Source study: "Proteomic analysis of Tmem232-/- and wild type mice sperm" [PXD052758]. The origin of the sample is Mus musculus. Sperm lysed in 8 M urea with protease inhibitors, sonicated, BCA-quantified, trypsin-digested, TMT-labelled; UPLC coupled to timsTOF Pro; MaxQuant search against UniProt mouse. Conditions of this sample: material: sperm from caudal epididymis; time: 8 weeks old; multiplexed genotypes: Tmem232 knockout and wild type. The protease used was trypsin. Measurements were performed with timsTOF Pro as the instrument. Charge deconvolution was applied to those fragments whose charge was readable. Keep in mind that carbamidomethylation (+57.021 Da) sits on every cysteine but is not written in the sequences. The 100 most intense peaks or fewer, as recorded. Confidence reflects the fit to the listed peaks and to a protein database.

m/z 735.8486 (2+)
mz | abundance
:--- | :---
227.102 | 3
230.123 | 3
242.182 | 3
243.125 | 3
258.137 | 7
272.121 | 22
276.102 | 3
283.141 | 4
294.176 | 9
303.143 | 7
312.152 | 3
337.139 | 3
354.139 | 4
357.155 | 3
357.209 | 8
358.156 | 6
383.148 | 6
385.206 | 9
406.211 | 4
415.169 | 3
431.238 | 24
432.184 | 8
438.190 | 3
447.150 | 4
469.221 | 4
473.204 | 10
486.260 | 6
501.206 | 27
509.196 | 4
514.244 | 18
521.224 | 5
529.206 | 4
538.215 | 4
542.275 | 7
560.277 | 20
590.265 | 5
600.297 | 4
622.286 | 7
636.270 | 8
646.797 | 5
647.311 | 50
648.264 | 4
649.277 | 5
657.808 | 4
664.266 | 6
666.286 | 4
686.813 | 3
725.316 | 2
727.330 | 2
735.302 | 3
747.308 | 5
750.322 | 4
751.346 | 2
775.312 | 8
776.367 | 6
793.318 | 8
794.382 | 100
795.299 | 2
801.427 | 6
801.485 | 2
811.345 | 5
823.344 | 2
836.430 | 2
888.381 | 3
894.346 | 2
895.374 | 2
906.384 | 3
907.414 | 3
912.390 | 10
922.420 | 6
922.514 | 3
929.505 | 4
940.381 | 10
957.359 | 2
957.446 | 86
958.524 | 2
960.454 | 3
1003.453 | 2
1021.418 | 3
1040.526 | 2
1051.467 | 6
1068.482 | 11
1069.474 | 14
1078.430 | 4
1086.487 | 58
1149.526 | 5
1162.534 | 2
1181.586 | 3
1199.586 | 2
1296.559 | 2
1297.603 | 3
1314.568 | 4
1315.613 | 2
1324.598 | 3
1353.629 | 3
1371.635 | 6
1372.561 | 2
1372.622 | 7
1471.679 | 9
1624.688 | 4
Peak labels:
  294.176 y2 +FK
  431.238 y3 +H
  560.277 y4 +E
  647.311 y5 +S
  794.382 y6 +F
  957.446 y7 +Y
  1086.487 y8 +E
  1199.586 y9 +L
  600.297 y9^2
  657.808 y10^2 +D
  1371.635 y11 +G
  272.121 b3 +VGD
  385.206 b4 +L
  514.244 b5 +E
  1324.598 b11
  542.275 y4-H2O
  776.367 y6-H2O
  1068.482 y8-H2O
  1069.474 y8-NH3
  1181.586 y9-H2O
  649.277 y10-NH3^2
  1353.629 y11-H2O
  727.330 parent-NH3^2
  354.139 internal SEH
  501.206 internal FSEH
  521.224 internal DLEY
First choice: VGDLEYFSEHFK
Estimated confidence: firm, 99%
Modifications: none; Formula: C69H95N15O21; Bond coverage: 11 of 11; From protein: Hyaluronidase PH-20 (Spam1, P48794); Protein's organism: Mus musculus; Precursor neutral mass: 1469.683 Da